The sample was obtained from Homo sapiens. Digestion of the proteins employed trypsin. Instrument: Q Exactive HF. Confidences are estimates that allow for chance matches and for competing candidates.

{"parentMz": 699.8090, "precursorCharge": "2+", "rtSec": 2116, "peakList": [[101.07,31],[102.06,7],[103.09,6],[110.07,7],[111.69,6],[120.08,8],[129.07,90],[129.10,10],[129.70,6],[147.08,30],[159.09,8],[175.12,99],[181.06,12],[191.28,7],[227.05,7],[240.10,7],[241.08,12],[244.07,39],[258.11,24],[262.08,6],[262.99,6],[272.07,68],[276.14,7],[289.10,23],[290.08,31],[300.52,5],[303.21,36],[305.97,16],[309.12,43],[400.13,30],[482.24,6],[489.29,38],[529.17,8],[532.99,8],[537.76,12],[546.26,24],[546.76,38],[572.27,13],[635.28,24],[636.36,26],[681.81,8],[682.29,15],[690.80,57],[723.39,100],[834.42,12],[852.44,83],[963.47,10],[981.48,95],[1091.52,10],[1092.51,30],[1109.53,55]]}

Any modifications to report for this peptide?
Yes, record carbamidomethylation on C2.

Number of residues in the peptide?
The peptide has 10 residues.

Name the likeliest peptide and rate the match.
EC[Carbamidomethyl]QEESFWKR, 99%

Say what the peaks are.
723.39 (y5) | 175.12 (y1) | 981.48 (y7) | 852.44 (y6) | 272.07 (b2-H2O) | 690.80 (p-H2O 2+) | 1109.53 (y8) | 546.76 (y8-NH3 2+) | 489.29 (y3) | 303.21 (y2) | 290.08 (b2) | 101.07 (immonium Q) | 400.13 (b3-H2O) | 1092.51 (y8-NH3) | 636.36 (y4) | 258.11 (QE internal) | 635.28 (y9 2+) | 546.26 (y8-H2O 2+) | 289.10 (C[Carbamidomethyl]Q internal) | 834.42 (y6-H2O) | 963.47 (y7-H2O) | 1091.52 (y8-H2O) | 159.09 (immonium W) | 529.17 (b4-H2O) | 120.08 (immonium F) | 102.06 (a1) | 240.10 (QE-H2O internal) | 482.24 (y7-H2O 2+) | 262.08 (a2)

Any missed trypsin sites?
1, C-terminal to K9.

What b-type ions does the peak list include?
b2.